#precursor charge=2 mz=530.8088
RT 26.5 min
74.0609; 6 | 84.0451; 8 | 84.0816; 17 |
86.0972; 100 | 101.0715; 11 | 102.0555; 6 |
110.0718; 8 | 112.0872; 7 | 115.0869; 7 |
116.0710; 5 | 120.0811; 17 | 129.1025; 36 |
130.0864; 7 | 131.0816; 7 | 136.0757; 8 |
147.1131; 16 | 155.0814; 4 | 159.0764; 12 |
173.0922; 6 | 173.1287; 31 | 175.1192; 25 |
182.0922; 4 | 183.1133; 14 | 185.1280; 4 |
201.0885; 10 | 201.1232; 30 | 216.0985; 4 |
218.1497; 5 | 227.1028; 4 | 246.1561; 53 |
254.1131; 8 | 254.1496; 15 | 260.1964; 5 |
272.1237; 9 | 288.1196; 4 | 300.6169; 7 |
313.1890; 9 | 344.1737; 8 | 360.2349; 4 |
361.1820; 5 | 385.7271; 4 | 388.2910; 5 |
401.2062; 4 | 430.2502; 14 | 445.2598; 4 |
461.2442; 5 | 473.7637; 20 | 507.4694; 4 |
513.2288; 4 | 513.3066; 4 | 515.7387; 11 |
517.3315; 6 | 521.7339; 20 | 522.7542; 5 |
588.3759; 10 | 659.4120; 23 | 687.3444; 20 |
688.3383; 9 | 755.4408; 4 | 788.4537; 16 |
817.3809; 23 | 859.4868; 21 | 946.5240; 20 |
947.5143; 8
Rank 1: LSAEAAEKLK as its M+1 isotope
Estimated confidence: strong, 90%
Could also be: LSGTLKSQAR [very weak, 5%]
Theoretical neutral mass: 1058.5972 Da | Bond coverage: 9 of 9 | Residues whose order the peaks leave open: none
Peak assignments (top candidate): imm E-H2O 84.0451, imm K-NH3 84.0816, imm L/I 86.0972, imm E 102.0555, y1-H2O 129.1025, y1-NH3 130.0864, int SA-CO 131.0816, y1 147.1131, int SA 159.0764, int AE-CO 173.0922, a2 173.1287, b2-H2O 183.1133, int AE 201.0885, b2 201.1232, int AEA-H2O 254.1131, b3-H2O 254.1496, y2 260.1964, int AEA 272.1237, int SAE 288.1196, y7-H2O++ 385.7271, y3 388.2910, b4 401.2062, y8++ 430.2502, y9++ 473.7637, y4 517.3315, y5 588.3759, y6 659.4120, y7 788.4537, y8 859.4868, y9 946.5240

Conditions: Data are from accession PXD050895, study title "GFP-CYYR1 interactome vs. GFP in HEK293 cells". This sample is of Homo sapiens origin. The study asks which proteins interact with the previously uncharacterised protein CYYR1. HEK293 cells were transfected with GFP-CYYR1 or GFP alone, and lysates were purified on GFP-Trap resin and compared by label-free quantitative proteomics, with five biological replicates per condition. Recorded for this sample: strain: HEK293; material: cell lysate; extract: GFP-Trap affinity pull-down. Proteins were proteolysed with trypsin. The spectra come from Q Exactive HF-X, and fragmentation was by HCD.